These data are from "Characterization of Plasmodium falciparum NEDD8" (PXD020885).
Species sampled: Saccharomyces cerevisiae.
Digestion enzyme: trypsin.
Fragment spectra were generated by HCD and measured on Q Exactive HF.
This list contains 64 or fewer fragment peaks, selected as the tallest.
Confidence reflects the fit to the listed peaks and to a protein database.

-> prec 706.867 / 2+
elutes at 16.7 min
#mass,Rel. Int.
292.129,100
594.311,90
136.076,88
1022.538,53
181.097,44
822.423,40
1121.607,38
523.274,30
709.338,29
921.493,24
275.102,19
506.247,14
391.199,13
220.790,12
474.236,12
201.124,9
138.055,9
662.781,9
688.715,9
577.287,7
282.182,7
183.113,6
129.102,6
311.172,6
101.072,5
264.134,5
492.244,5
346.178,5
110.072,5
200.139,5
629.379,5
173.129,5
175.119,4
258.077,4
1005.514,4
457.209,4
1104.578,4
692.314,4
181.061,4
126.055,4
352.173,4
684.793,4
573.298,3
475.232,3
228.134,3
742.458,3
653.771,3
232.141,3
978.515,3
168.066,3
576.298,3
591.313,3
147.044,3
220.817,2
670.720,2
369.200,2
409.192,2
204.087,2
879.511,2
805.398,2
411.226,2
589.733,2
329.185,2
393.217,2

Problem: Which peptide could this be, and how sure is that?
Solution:
  NYISLIDWFNK (strong)

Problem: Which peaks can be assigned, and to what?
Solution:
  594.311 y4
  709.338 y5
  822.423 y6
  1022.538 y8
  391.199 b3
  591.313 b5
  1005.514 b8
  129.102 y1-H2O
  576.298 y4-H2O
  577.287 y4-NH3
  692.314 y5-NH3
  805.398 y6-NH3
  173.129 internal IS-CO
  183.113 internal IS-H2O
  201.124 internal IS
  136.076 imm(Y)